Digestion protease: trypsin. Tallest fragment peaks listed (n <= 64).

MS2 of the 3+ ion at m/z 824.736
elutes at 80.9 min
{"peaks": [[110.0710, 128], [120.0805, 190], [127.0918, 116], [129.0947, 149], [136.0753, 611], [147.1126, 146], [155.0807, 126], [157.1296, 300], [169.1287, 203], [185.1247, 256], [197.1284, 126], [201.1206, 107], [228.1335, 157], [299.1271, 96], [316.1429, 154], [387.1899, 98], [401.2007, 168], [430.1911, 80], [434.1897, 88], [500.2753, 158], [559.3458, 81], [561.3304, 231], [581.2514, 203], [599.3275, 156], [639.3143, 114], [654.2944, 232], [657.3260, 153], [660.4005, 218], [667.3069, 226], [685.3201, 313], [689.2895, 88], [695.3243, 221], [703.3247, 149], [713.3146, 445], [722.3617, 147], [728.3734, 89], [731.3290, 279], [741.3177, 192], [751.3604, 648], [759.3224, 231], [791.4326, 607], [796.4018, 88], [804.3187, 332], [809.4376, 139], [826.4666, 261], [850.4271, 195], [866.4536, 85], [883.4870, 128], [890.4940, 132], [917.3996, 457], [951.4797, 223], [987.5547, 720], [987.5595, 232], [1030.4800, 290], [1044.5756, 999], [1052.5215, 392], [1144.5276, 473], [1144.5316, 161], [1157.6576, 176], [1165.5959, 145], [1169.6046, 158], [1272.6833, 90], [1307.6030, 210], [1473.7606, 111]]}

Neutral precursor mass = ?
Neutral mass = 3 × (m/z − 1.00728) = 2471.186 Da.

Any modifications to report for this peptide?
No modification to report.

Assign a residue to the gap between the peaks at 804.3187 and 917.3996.
The interval measures 113.0809 and matches leucine or isoleucine (L/I), residue mass 113.0841.

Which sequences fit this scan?
SFTHDTDILNYLTTVGLFDDGK [99%]

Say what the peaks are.
y1 147.1126, y4 434.1897, y5 581.2514, y7 751.3604, y8 850.4271, y9 951.4797, y10 1052.5215, y11 1165.5959, b6 689.2895, b7 804.3187, b8 917.3996, b9 1030.4800, b10 1144.5276, b11 1307.6030, b11^2 654.2944, imm(H) 110.0710, imm(F) 120.0805, imm(Y) 136.0753

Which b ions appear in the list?
b6, b7, b8, b9, b10 and b11.

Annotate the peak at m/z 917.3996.
The ion at m/z 917.3996 is b8, corresponding to the first 8 residues (SFTHDTDI), charge 1+.

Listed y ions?
y1, y4, y5, y7, y8, y9, y10 and y11.

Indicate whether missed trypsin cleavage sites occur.
No missed cleavages.